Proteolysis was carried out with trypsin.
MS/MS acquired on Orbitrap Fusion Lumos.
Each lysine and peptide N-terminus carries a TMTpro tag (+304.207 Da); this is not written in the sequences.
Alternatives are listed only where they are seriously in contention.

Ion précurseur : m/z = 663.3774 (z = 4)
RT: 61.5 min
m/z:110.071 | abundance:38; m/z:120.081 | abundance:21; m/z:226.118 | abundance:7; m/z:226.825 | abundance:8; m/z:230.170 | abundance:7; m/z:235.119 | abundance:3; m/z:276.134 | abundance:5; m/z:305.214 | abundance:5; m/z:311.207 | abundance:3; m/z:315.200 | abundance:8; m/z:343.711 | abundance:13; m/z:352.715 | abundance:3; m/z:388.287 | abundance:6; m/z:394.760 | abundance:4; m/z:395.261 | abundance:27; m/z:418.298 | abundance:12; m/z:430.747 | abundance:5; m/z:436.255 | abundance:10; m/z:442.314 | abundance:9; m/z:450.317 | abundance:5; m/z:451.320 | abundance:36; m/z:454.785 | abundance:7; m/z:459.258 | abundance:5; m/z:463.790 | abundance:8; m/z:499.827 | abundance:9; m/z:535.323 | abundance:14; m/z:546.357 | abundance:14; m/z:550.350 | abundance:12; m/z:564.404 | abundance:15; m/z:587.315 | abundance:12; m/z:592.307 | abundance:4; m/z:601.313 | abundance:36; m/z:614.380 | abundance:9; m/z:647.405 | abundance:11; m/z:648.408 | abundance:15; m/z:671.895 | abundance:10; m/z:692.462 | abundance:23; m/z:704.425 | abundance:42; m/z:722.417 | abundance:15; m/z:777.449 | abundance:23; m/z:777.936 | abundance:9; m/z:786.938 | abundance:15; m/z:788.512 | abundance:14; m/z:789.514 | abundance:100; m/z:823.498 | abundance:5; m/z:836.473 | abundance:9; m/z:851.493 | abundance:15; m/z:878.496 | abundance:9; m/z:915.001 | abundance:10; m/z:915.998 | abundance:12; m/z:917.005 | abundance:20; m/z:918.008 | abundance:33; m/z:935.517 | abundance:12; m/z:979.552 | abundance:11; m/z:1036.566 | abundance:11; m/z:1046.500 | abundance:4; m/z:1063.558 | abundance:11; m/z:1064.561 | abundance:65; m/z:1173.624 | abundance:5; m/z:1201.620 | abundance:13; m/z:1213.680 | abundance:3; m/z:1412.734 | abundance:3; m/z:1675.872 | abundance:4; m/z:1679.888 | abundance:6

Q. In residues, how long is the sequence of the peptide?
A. It has 15 residues.

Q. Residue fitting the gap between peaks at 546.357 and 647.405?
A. A residue mass of 101.048, that of threonine (T), matches the observed gap of 101.048.

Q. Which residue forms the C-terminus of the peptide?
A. Lysine, i.e. K.

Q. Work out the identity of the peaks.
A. {"y1 +K": 451.320, "y2++ +K": 442.314, "y3++ +D": 499.827, "y4++ +T": 550.350, "y5++ +Q": 614.380, "y6++ +D": 671.895, "y7++ +T": 722.417, "y8++ +E": 786.938, "y9++ +V": 836.473, "b1 +L": 418.298, "b2 +Q": 546.357, "b3 +T": 647.405, "b4 +G": 704.425, "b5 +F": 851.493, "b6 +Q": 979.552, "y8-H2O++": 777.936, "a5": 823.498, "F immonium": 120.081, "tag ion": 305.214}

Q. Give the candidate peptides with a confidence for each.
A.
* LQTGFQVETDQTDKK, confident, 99%
Likely interfering peptide: MVLETGEHPGALK [z=3] - b2 535.323, y2 564.404, b3 648.408, y4 692.462, b4 777.449, y5 789.514, b5 878.496, b6 935.517, b7 1064.561, b8 1201.620, y9 1213.680